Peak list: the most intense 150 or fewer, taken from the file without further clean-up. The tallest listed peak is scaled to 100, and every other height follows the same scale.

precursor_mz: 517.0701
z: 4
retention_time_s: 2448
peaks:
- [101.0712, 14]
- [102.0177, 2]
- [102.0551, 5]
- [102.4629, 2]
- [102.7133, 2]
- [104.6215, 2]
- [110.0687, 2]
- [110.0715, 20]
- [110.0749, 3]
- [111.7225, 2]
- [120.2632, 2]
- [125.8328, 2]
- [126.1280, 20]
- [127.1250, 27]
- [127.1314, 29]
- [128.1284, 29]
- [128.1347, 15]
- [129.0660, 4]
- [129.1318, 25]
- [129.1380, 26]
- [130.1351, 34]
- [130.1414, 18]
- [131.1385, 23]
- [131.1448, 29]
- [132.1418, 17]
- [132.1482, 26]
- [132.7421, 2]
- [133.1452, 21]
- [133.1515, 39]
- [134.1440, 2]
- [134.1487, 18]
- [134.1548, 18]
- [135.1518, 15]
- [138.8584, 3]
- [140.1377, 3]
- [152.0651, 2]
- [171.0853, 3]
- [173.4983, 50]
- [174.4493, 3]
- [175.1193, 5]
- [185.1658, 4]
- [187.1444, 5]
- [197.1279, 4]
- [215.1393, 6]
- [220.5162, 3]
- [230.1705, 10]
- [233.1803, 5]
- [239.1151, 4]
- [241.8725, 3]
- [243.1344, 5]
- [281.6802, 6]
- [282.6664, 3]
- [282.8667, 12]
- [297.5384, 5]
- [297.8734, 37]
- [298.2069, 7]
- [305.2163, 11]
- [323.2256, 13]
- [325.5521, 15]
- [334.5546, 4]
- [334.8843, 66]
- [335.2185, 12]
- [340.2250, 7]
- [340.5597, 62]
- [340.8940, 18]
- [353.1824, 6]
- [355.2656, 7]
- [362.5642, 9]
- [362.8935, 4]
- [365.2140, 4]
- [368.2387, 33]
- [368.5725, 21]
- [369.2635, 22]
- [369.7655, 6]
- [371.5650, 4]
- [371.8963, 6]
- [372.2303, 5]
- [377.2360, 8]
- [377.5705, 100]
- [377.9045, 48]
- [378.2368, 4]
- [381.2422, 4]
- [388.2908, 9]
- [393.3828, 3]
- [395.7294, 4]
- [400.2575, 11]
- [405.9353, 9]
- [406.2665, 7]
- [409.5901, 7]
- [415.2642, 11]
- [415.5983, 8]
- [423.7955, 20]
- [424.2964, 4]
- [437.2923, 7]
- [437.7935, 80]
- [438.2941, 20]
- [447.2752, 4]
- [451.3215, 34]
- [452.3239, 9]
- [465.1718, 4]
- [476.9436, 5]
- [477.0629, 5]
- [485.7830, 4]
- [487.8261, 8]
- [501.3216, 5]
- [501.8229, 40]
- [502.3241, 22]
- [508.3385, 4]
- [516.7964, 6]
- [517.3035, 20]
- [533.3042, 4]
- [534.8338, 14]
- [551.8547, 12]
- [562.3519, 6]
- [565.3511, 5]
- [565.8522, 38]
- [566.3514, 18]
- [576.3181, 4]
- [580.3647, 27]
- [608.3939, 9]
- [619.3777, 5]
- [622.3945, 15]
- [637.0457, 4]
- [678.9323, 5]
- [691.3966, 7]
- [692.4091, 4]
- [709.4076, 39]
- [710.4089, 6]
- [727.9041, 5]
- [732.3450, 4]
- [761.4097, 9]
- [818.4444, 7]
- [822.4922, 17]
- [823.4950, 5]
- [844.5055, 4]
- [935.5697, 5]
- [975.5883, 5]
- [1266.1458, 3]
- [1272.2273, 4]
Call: [TMTpro]-K[TMTpro]HQQLLEEK[TMTpro], probability 99%
Error: -0.0 ppm; Intensity explained: 64%; Taxon: Mus musculus; Stretches of unproven order: none
Labelled peaks: 101.0712 is Q immonium, 102.0551 is E immonium, 110.0715 is H immonium, 126.1280 is reporter, 127.1250 is reporter, 127.1314 is reporter, 128.1284 is reporter, 128.1347 is reporter, 129.1318 is reporter, 129.1380 is reporter, 130.1351 is reporter, 130.1414 is reporter, 131.1385 is reporter, 131.1448 is reporter, 132.1418 is reporter, 132.1482 is reporter, 133.1452 is reporter, 133.1515 is reporter, 134.1440 is reporter, 134.1487 is reporter, 134.1548 is reporter, 135.1518 is reporter, 215.1393 is LE-CO internal, 243.1344 is LE internal, 281.6802 is y2-H2O++, 305.2163 is tag ion, 334.8843 is b3+++, 335.2185 is b3+++ isotope, 369.2635 is b1++, 369.7655 is b1++ isotope, 377.5705 is b4+++, 377.9045 is b4+++ isotope, 378.2368 is b4+++ 2nd isotope, 415.2642 is b5+++, 415.5983 is b5+++ isotope, 437.7935 is b2++, 438.2941 is b2++ isotope, 451.3215 is y1, 452.3239 is y1 isotope, 501.8229 is b3++, 502.3241 is b3++ isotope, 562.3519 is y2-H2O, 565.8522 is b4++, 566.3514 is b4++ isotope, 580.3647 is y2, 622.3945 is b5++, 678.9323 is b6++, 691.3966 is y3-H2O, 709.4076 is y3, 710.4089 is y3 isotope, 822.4922 is y4, 823.4950 is y4 isotope, 935.5697 is y5

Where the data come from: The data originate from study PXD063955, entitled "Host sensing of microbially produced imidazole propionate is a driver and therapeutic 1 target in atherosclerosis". Species sampled: Mus musculus. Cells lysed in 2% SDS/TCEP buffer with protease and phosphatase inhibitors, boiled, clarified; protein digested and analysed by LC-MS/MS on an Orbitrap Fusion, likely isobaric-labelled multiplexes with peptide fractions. Protease for the digest: trypsin. Precursors were fragmented using HCD; instrument: Orbitrap Fusion.